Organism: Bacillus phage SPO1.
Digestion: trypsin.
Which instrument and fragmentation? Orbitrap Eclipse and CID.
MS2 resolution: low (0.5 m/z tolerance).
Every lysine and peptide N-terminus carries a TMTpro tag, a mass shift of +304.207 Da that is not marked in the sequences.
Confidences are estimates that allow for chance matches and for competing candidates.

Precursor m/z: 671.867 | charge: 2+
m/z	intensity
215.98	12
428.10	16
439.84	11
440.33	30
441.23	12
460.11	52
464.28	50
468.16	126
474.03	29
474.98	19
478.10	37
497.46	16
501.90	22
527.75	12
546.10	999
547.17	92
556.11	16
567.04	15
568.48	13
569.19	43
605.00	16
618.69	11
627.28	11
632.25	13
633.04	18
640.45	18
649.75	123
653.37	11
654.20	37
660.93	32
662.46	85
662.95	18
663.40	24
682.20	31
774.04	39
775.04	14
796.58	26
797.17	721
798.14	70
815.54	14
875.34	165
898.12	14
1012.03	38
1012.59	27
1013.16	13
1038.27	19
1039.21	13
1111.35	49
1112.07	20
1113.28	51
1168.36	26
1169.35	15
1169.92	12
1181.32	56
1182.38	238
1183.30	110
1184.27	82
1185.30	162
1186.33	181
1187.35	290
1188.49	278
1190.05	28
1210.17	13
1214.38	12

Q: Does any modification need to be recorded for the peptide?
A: Nope.

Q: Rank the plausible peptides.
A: YTLDTNVGR, 0.99

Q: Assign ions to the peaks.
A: 468.16 is b1, 546.10 is y5, 547.17 is y5 isotope, 569.19 is b2, 654.20 is a3, 660.93 is y6, 662.46 is precursor-H2O 2+, 682.20 is b3, 774.04 is y7, 775.04 is y7 isotope, 797.17 is b4, 798.14 is b4 isotope, 875.34 is y8, 1111.35 is b7, 1168.36 is b8, 1169.35 is b8 isotope

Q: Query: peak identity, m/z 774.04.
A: m/z 774.04 = y7; the last 7 residues (LDTNVGR), charge 1+.